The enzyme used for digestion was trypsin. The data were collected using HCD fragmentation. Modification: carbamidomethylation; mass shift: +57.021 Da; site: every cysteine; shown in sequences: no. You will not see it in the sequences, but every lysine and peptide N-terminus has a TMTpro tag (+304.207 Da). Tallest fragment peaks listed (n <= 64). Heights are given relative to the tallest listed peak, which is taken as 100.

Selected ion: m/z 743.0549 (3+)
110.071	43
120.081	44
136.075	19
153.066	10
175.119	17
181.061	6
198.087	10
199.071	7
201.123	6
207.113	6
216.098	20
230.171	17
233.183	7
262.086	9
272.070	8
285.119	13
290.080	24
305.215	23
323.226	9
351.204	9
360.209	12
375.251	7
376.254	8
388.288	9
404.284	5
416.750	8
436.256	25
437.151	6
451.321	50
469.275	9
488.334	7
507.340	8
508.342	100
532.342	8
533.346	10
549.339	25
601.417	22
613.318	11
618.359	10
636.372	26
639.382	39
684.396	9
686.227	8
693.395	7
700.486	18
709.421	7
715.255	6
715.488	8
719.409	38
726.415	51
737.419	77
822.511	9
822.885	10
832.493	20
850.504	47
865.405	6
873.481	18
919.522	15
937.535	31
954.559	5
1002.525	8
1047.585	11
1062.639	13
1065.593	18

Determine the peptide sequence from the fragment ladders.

Precursor m/z 743.0549, charge 3+, neutral mass 2226.143 Da.

With water plus a proton (19.018) as the starting point, the y ladder from the C-terminus reads:
y1 451.321: +432.303 = K(+304.21)
y2 508.342: +57.021 = G
y3 639.382: +131.040 = M
y4 726.415: +87.033 = S
y5 873.481: +147.066 = F
y6 1002.525: +129.044 = E
Final y -> MH+: 1224.63 = a gap that this step does not resolve

b ions in order from the N-terminus, measured from a proton (1.007):
b1 436.256: +435.249 = M with the terminal +304.21
b2 549.339: +113.083 = L/I
b3 636.372: +87.033 = S
b4 737.419: +101.047 = T
b5 850.504: +113.085 = L/I
b6 937.535: +87.031 = S
b7 1065.593: +128.058 = Q

Joining the ladders at b 1065.593 and y 1002.525: 160.04 = C(+57.02)

The matching peptide is MLSTLSQCEFSMGK; 2226.134 Da is its calculated mass. The masses do not tell L from I, so that choice is not read from the ladders.

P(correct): 99%
Fragment matches:
120.081 imm. F
198.087 int SQ-18
201.123 int LS
216.098 int SQ
262.086 int CE-28
272.070 int CE-18
290.080 int CE
305.215 whole tag
436.256 b1
437.151 int CEF
451.321 y1
508.342 y2
549.339 b2
618.359 b3-18
636.372 b3
639.382 y3
709.421 a4
719.409 b4-18
726.415 y4
737.419 b4
822.511 a5
832.493 b5-18
850.504 b5
873.481 y5
919.522 b6-18
937.535 b6
1002.525 y6
1047.585 b7-18
1065.593 b7